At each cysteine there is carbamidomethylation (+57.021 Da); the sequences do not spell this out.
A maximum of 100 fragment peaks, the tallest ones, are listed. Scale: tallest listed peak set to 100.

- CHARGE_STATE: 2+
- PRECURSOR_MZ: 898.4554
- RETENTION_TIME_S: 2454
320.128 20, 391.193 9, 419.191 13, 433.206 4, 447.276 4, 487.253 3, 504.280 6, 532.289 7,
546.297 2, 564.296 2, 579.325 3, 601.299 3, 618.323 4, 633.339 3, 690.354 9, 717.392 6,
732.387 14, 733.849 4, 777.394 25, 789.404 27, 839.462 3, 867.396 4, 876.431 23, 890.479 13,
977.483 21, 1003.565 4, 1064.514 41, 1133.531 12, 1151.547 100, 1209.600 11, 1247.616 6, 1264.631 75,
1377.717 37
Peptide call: GFDVLLSSTSGPAFNAGR (99%)
Mass error: +3.4 ppm
Cleavages seen: 10 of 17
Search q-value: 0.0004
Measured neutral mass: 1794.896 Da
Peptide ends: one end was not made by the enzyme
Annotated peaks: b3 (320.13), b4 (419.19), y5 (564.30), b7 (732.39), y8 (789.40), y9 (876.43), y10 (977.48), b11 (1064.51), y12-H2O (1133.53), y12 (1151.55), y13-NH3 (1247.62), y13 (1264.63), y14 (1377.72)

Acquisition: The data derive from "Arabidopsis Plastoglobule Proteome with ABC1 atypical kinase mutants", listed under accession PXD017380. Organism(s): Arabidopsis thaliana. Experimental condition: strain: Col-0; time: 2.5 weeks growth; medium: soil, 16 hour photoperiod. Digest: trypsin. The measurements were made on Q Exactive.